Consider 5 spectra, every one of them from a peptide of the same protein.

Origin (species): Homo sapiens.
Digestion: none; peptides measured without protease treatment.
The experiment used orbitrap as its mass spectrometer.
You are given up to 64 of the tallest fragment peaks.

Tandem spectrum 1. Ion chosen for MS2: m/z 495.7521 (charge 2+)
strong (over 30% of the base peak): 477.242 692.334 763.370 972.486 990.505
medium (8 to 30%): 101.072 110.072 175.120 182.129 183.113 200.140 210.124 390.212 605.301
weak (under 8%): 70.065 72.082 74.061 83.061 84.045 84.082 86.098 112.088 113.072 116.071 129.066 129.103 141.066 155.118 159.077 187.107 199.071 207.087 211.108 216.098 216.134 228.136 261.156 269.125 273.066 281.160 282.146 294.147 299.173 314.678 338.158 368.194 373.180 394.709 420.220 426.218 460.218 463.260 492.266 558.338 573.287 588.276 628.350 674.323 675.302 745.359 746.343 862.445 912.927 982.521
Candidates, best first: {"QVASQSSQR": 0.99}
Ions assigned: 763.370 [y7], 990.505 [precursor], 477.242 [y4], 692.334 [y6], 200.140 [a2], 605.301 [y5], 175.120 [y1], 210.124 [b2-H2O], 390.212 [y3], 101.072 [a1], 228.136 [b2], 282.146 [b3-NH3], 84.045 [Q-NH3 immonium], 281.160 [b3-H2O], 216.098 [internal SQ], 159.077 [internal AS], 588.276 [y5-NH3], 211.108 [b2-NH3], 72.082 [V immonium], 294.147 [y5-H2O^2], 373.180 [y3-NH3], 746.343 [y7-NH3], 675.302 [y6-NH3], 862.445 [y8], 674.323 [y6-H2O], 745.359 [y7-H2O], 338.158 [y6-NH3^2], 368.194 [b4-H2O], 141.066 [internal AS-H2O], 299.173 [b3], 112.088 [R-NH3 immonium], 460.218 [y4-NH3]

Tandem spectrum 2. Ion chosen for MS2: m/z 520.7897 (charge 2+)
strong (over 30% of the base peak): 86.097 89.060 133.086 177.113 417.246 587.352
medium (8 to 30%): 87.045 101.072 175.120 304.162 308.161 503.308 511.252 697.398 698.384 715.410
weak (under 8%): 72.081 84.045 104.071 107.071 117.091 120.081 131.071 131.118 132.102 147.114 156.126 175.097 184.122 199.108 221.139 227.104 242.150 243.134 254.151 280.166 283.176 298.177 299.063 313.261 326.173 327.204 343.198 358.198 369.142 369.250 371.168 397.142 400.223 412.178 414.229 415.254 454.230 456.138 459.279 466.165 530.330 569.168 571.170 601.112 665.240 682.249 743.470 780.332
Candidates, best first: {"(pyro)-QTIQGILER": 0.99}
Ions assigned: 587.352 [y5], 86.097 [L/I immonium], 417.246 [y3], 715.410 [y6], 698.384 [y6-NH3], 697.398 [y6-H2O], 511.252 [b5], 175.120 [y1], 101.072 [Q immonium], 308.161 [b3-H2O], 304.162 [y2], 530.330 [y4], 242.150 [internal IQ], 454.230 [b4], 298.177 [a3], 243.134 [internal LE], 84.045 [a1], 343.198 [internal TIQ], 326.173 [b3], 400.223 [y3-NH3]

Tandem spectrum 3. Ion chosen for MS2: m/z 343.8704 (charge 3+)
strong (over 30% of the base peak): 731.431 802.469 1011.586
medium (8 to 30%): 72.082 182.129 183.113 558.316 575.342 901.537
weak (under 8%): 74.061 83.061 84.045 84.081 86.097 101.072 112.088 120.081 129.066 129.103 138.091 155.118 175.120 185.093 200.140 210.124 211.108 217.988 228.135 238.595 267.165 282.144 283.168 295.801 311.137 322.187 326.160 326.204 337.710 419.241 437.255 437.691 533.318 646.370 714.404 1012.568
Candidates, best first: {"QVAGVPRFR": 0.99}
Ions assigned: 802.469 [y7], 731.431 [y6], 558.316 [y4-NH3], 72.082 [V immonium], 575.342 [y4], 901.537 [y8], 200.140 [a2], 84.045 [Q-NH3 immonium], 175.120 [y1], 210.124 [b2-H2O], 337.710 [y5^2], 211.108 [b2-NH3], 101.072 [a1], 714.404 [y6-NH3], 112.088 [R-NH3 immonium], 322.187 [y2], 228.135 [b2], 120.081 [F immonium], 419.241 [b8-H2O^2], 282.144 [b3-NH3], 129.066 [internal AG], 437.255 [b5-H2O]

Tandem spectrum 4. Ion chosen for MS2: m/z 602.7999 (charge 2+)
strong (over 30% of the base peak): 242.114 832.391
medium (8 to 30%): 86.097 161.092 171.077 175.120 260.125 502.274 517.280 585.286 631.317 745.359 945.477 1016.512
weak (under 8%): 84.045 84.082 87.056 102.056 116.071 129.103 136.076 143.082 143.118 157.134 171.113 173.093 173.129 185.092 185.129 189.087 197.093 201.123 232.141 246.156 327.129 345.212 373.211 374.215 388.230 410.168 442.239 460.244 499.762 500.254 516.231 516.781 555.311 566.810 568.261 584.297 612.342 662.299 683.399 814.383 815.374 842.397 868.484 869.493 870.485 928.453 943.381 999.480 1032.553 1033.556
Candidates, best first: {"STALSNEQQAR": 0.99}
Ions assigned: 832.391 [y7], 242.114 [b3-H2O], 745.359 [y6], 1016.512 [y9], 945.477 [y8], 171.077 [b2-H2O], 260.125 [b3], 175.120 [y1], 631.317 [y5], 502.274 [y4], 86.097 [L/I immonium], 161.092 [a2], 189.087 [b2], 157.134 [internal AL-CO], 374.215 [y3], 185.129 [internal AL], 246.156 [y2], 815.374 [y7-NH3], 102.056 [E immonium], 84.045 [E-H2O immonium], 814.383 [y7-H2O], 928.453 [y8-NH3], 999.480 [y9-NH3], 345.212 [a4], 87.056 [N immonium], 201.123 [internal LS], 373.211 [b4], 173.129 [internal LS-CO], 173.093 [internal TA], 460.244 [b5]

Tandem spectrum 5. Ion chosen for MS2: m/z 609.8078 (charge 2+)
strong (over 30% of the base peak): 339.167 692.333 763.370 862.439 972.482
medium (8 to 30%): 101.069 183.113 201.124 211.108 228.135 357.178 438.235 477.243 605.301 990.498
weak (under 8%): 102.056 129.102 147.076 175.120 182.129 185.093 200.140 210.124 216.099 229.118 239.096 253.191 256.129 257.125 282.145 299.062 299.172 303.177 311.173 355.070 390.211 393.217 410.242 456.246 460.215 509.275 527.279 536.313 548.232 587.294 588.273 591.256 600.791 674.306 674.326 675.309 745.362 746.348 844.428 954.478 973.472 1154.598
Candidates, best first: {"EVQVASQSSQR": 0.99}
Ions assigned: 763.370 [y7], 692.333 [y6], 862.439 [y8], 339.167 [b3-H2O], 972.482 [y9-H2O], 990.498 [y9], 357.178 [b3], 201.124 [a2], 477.243 [y4], 211.108 [b2-H2O], 605.301 [y5], 438.235 [b4-H2O], 228.135 [internal VQ], 973.472 [y9-NH3], 175.120 [y1], 229.118 [b2], 745.362 [y7-H2O], 200.140 [internal VQ-CO], 390.211 [y3], 746.348 [y7-NH3], 456.246 [b4], 675.309 [y6-NH3], 588.273 [y5-NH3], 509.275 [b5-H2O], 844.428 [y8-H2O], 460.215 [y4-NH3], 216.099 [internal SQ], 674.326 [y6-H2O], 102.056 [a1], 527.279 [b5], 303.177 [y2], 299.172 [internal QVA], 587.294 [y5-H2O]

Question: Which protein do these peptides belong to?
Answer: Nucleoprotein TPR (TPR, P12270).